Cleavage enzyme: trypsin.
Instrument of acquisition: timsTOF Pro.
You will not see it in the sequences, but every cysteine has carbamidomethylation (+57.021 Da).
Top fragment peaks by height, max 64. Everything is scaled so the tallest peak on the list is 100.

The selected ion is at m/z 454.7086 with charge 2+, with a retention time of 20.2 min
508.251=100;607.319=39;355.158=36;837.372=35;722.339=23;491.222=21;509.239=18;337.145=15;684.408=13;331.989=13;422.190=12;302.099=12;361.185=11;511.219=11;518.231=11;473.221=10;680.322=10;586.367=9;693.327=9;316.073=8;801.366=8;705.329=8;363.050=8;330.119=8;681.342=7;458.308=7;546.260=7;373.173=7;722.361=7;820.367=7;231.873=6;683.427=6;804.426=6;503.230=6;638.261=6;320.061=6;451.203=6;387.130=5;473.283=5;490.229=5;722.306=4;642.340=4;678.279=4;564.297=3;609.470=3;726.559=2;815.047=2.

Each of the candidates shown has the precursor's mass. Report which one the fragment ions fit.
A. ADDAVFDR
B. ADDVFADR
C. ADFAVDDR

ADDVFADR, option B.

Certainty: 0.99
Fragment ions:
y4: 508.251
y5: 607.319
y7: 837.372
y6: 722.339
y4-NH3: 491.222
b3: 302.099
y3: 361.185
y6-NH3: 705.329